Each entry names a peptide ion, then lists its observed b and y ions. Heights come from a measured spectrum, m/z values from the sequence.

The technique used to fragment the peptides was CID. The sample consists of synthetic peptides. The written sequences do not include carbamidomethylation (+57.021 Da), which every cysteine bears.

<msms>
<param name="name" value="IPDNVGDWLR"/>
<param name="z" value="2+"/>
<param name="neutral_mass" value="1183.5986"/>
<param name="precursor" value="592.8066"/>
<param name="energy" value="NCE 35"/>
<mz_values>175.12 211.14 288.20 326.17 440.21 474.28 487.74 536.26 539.28 646.33 711.33 745.40 859.44 897.41 974.47 1010.49 1071.52</mz_values>
<intensity_values>21 9 100 2 3 9 1 53 37 17 6 4 3 42 7 29 2</intensity_values>
<label>"y1" "b2" "y2" "b3" "b4" "y3" "y8++" "y9++" "b5" "y5" "b7" "y6" "y7" "b8" "y8" "b9" "y9"</label>
</msms>

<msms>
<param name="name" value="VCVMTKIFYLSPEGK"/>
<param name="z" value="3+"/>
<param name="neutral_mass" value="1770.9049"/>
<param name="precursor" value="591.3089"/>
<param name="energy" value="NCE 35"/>
<mz_values>204.13 260.11 315.68 333.18 359.17 360.18 397.21 416.72 430.23 470.74 490.22 517.26 527.28 571.79 628.33 630.35 641.86 671.85 707.38 719.36 720.37 756.91 784.90 793.41 813.41 832.44 836.93 940.48 979.51 1053.56 1142.57</mz_values>
<intensity_values>2 15 2 1 8 6 5 4 10 5 13 25 17 14 5 15 11 6 39 10 18 100 4 16 6 5 9 8 4 4 2</intensity_values>
<label>"y2" "b2" "y6++" "y3" "b3" "b6++" "y7++" "b7++" "y4" "y8++" "b4" "y5" "y9++" "b9++" "b10++" "y6" "y11++" "b11++" "y12++" "b6" "b12++" "y13++" "b13++" "y7" "b14++" "b7" "y14++" "y8" "b8" "y9" "b9"</label>
</msms>

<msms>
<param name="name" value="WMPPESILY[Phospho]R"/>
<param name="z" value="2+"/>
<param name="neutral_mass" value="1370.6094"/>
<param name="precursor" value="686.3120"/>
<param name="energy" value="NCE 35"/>
<mz_values>318.13 527.75 593.27 957.44 1054.50</mz_values>
<intensity_values>2 100 1 1 11</intensity_values>
<label>"b2" "y8++" "y9++" "y7" "y8"</label>
</msms>

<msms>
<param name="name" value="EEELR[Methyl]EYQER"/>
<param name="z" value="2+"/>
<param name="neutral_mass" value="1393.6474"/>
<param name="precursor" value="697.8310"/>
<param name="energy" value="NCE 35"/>
<mz_values>259.09 304.16 336.17 388.14 400.69 432.22 447.73 482.22 501.22 504.27 546.25 568.79 595.28 610.78 633.31 671.34 724.33 800.38 963.44 1007.53 1091.50 1220.54</mz_values>
<intensity_values>1 5 2 3 2 10 4 4 2 100 5 47 36 3 82 24 26 13 8 2 12 51</intensity_values>
<label>"b2" "y2" "b5++" "b3" "b6++" "y3" "y6++" "b7++" "b4" "y7++" "b8++" "y8++" "y4" "b9++" "y9++" "b5" "y5" "b6" "b7" "y7" "b8" "b9"</label>
</msms>